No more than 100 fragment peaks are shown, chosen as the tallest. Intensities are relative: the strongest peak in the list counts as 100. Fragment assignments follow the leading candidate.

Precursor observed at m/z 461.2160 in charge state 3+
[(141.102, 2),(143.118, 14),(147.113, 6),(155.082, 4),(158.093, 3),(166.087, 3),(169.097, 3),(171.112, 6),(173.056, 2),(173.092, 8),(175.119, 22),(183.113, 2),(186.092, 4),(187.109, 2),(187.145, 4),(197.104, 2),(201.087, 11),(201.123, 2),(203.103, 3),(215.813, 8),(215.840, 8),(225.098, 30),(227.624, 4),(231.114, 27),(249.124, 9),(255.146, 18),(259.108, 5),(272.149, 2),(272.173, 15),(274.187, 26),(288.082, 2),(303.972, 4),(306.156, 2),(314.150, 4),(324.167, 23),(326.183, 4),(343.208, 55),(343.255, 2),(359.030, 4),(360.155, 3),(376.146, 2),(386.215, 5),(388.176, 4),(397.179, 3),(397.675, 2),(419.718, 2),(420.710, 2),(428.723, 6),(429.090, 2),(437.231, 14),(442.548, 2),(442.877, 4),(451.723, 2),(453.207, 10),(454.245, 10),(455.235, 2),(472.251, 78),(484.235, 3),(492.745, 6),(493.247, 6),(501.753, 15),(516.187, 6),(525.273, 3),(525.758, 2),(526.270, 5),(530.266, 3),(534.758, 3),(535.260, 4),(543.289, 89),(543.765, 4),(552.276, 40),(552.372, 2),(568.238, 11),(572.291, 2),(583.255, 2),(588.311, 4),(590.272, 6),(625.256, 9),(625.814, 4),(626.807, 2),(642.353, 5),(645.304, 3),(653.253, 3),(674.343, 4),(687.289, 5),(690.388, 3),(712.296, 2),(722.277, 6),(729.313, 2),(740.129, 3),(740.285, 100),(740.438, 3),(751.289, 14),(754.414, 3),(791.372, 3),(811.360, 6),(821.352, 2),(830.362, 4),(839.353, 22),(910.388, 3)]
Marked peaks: b7 740.29, y5 543.29, y4 472.25, y3 343.21, b2 225.10, b3 324.17, y1 175.12, b8 839.35, y2-NH3 255.15, y2 272.17, internal VA-CO 143.12, b5 568.24, internal AE 201.09, b4 453.21, y4-H2O 454.25, b6 625.26, internal AE-CO 173.09, internal VA 171.11, a8 811.36, b7-H2O 722.28, y6 642.35, y4-H2O^2 227.62, y3-NH3 326.18, y5-H2O 525.27, internal AP 169.10, y1-NH3 158.09, b9 910.39, internal DG 173.06, internal AP-CO 141.10, b3-H2O 306.16, internal DGD 288.08, a2 197.10, y5^2 272.15
Hits:
1) SHVEDGDVAEAPR [confident, 99%]
Modifications: none
Chemical formula: C56H88N18O23
Precursor error: -0.6 ppm
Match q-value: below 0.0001
Protein: Ribosome binding protein 1 (RRBP1, F1MDC1)
Residues the ladder does not order: S1-H2

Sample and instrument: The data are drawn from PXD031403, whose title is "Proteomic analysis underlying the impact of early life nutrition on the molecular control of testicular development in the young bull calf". This sample is of Bos taurus origin. Recorded for this sample: material: testes parenchyma. The digesting enzyme was trypsin. Tandem mass spectra were obtained on Q Exactive by means of HCD fragmentation.